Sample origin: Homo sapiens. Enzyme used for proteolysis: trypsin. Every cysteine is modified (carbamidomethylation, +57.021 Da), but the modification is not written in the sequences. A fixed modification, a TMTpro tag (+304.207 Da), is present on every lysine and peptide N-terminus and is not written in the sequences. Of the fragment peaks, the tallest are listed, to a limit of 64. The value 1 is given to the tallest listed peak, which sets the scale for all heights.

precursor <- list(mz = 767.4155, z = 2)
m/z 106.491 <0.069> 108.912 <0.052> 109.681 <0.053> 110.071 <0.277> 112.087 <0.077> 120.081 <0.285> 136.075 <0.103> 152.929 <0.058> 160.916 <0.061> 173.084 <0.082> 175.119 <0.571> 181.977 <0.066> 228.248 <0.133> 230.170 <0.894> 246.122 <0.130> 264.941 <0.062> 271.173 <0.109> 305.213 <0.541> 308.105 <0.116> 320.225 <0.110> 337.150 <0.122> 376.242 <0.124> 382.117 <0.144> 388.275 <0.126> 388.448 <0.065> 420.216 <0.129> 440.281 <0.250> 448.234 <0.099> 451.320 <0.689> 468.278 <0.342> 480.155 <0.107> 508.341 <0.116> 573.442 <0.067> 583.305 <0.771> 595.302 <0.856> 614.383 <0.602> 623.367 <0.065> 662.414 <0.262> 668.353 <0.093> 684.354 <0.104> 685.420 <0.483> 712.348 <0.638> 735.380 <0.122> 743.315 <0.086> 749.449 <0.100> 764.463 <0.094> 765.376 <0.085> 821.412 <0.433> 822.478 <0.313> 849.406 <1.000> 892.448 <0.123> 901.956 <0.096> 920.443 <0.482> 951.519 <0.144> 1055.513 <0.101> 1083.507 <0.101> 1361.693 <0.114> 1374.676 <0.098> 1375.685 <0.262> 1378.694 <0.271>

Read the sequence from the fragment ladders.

With a charge of 2+, the precursor at m/z 767.4155 amounts to 1532.816 Da as a neutral molecule.

For the y series, read from the C-terminus and start from water plus a proton (19.018):
y1 451.320: +432.302 = K(+304.21)
y2 614.383: +163.063 = Y
y3 685.420: +71.037 = A
y4 822.478: +137.058 = H
y5 951.519: +129.041 = E
Mass difference, last y ion to MH+: 582.30 = a gap consistent with D + Y, or F + M, after taking off the terminal +304.21

b fragments, read from the N-terminus, starting with one proton (1.007):
b1 468.278: +467.271 = Y with the terminal +304.21
b2 583.305: +115.027 = D
b3 712.348: +129.043 = E
b4 849.406: +137.058 = H
b5 920.443: +71.037 = A
b6 1083.507: +163.064 = Y
From the final b ion to the whole peptide (MH+ minus water): 432.31 = K(+304.21)

With a calculated mass of 1532.812 Da, YDEHAYK is the matched peptide.

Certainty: very strong, 99%
Marked peaks: 451.320: y1, 614.383: y2, 685.420: y3, 822.478: y4, 951.519: y5, 468.278: b1, 583.305: b2, 712.348: b3, 849.406: b4, 920.443: b5, 1083.507: b6, 440.281: a1, 684.354: a3, 821.412: a4, 892.448: a5, 1055.513: a6, 110.071: immonium H, 136.075: immonium Y, 305.213: cleaved tag